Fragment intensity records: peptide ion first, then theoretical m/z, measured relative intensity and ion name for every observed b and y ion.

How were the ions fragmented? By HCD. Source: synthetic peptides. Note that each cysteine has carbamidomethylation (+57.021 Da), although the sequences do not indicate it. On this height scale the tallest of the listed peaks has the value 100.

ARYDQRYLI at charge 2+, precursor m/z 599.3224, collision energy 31
132.102	7	y1
228.146	7	b2
245.186	7	y2
395.701	16	b6^2+
477.233	10	b7^2+
506.236	100	b4
533.775	10	b8^2+
564.350	4	y4
634.294	4	b5
692.409	77	y5
807.436	7	y6
970.499	27	y7

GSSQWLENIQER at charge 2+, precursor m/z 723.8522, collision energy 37
145.061	19	b2
175.119	37	y1
232.093	1	b3
304.162	15	y2
360.151	4	b4
432.220	26	y3
545.304	17	y4
546.231	6	b5
659.347	57	y5
788.390	87	y6
901.474	100	y7
1087.553	64	y8
1215.612	3	y9
1302.644	1	y10

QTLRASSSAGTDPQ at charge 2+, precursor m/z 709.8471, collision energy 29
147.076	5	y1
230.114	2	b2
244.129	100	y2
359.156	11	y3
416.220	1	b8^2+
451.738	1	b9^2+
460.204	1	y4
480.249	2	b10^2+
499.299	2	b4
517.225	2	y5
530.773	1	b11^2+
588.286	6	b12^2+
636.813	3	b13^2+
657.368	3	b6
675.294	1	y7
744.400	3	b7
762.326	1	y8
831.432	6	b8
902.469	11	b9
959.490	6	b10
1060.538	16	b11
1076.497	1	y11
1175.565	93	b12
1189.581	1	y12

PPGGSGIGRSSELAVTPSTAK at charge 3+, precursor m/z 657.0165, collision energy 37
147.113	91	y1
218.150	46	y2
319.198	31	y3
406.230	14	y4
503.282	100	y5
541.765	17	b12^2+
598.307	49	b13^2+
604.330	57	y6
633.826	88	b14^2+
683.360	72	b15^2+
733.884	41	b16^2+
774.436	15	y8
859.458	17	y18^2+
887.968	55	y19^2+
936.495	42	y20^2+

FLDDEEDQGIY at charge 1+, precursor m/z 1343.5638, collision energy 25
182.081	2	y1
261.160	7	b2
295.165	2	y2
352.187	2	y3
376.187	11	b3
480.245	12	y4
491.214	19	b4
595.272	6	y5
620.256	27	b5
724.315	8	y6
749.299	41	b6
853.357	3	y7
864.326	61	b7
968.384	1	y8
992.384	54	b8
1049.406	100	b9
1083.411	1	y9
1162.490	64	b10

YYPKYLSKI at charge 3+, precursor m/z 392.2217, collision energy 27
132.102	100	y1
260.197	19	y2
327.134	6	b2
347.229	23	y3
376.239	16	y6^2+
424.766	84	y7^2+
460.313	16	y4
506.297	19	y8^2+
552.282	2	b4
623.376	47	y5
751.471	24	y6
848.524	8	y7

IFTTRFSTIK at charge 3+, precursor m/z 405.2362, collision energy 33
147.113	100	y1
260.197	18	y2
261.160	7	b2
361.245	4	y3
426.751	5	y7^2+
448.277	3	y4
477.274	62	y8^2+
550.809	65	y9^2+
595.345	5	y5
619.356	1	b5
751.446	2	y6
852.494	9	y7
953.541	6	y8
954.504	18	b8

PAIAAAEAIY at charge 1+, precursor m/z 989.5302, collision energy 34
169.097	100	b2
182.081	1	y1
282.181	98	b3
295.165	2	y2
353.218	86	b4
366.202	1	y3
424.255	62	b5
495.293	35	b6
624.335	36	b7
695.372	22	b8
808.456	1	b9

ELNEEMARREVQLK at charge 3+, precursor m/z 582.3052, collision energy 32
147.113	15	y1
243.134	5	b2
260.197	6	y2
357.177	1	b3
487.324	1	y4
500.307	2	y8^2+
565.275	2	b9^2+
565.827	10	y9^2+
629.796	2	b10^2+
630.348	11	y10^2+
679.330	6	b11^2+
694.869	19	y11^2+
751.891	100	y12^2+
799.901	19	b13^2+
808.433	24	y13^2+

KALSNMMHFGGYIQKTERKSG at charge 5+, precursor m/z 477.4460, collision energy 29
163.071	13	y2
200.139	11	b2
224.137	7	y4^2+
313.223	15	b3
339.182	18	y6^2+
349.537	9	y9^3+
400.255	10	b4
403.230	64	y7^2+
441.905	16	y12^3+
457.223	14	b8^2+
467.259	90	y8^2+
490.928	17	y13^3+
514.298	16	b5
523.801	57	y9^2+
536.615	83	y14^3+
580.295	62	y15^3+
587.778	65	b11^2+
623.975	35	y16^3+
633.844	21	y11^2+
645.339	12	b6
661.989	29	y17^3+
662.354	62	y12^2+
669.310	37	b12^2+
677.358	59	y6
691.000	100	y18^3+
735.889	53	y13^2+
776.379	17	b7
804.418	33	y14^2+
805.453	35	y7

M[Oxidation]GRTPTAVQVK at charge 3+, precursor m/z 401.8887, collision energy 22
147.113	16	y1
181.086	1	b3^2+
205.064	1	b2
231.610	7	b4^2+
237.158	13	y4^2+
246.181	13	y2
272.676	12	y5^2+
280.136	14	b5^2+
330.660	36	b6^2+
361.165	2	b3
366.179	8	b7^2+
371.727	25	y7^2+
374.240	26	y3
415.713	5	b8^2+
422.250	2	y8^2+
462.213	18	b4
473.308	57	y4
479.742	4	b9^2+
500.301	3	y9^2+
528.812	64	y10^2+
544.345	100	y5
559.266	1	b5
645.393	25	y6
660.313	7	b6
731.350	8	b7
742.446	5	y7
830.419	2	b8
843.493	1	y8
958.477	1	b9

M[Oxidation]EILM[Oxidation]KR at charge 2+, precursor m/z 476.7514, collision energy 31
175.119	76	y1
277.085	50	b2
282.170	5	y4^2+
303.214	23	y2
338.712	24	y5^2+
390.169	56	b3
403.234	10	y6^2+
450.249	32	y3
563.333	100	y4
676.417	85	y5
805.460	28	y6

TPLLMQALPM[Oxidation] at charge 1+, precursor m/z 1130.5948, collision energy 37
166.053	14	y1
199.108	33	b2
263.106	77	y2
312.192	100	b3
376.190	6	y3
425.276	62	b4
556.316	22	b5
684.375	18	b6
755.412	14	b7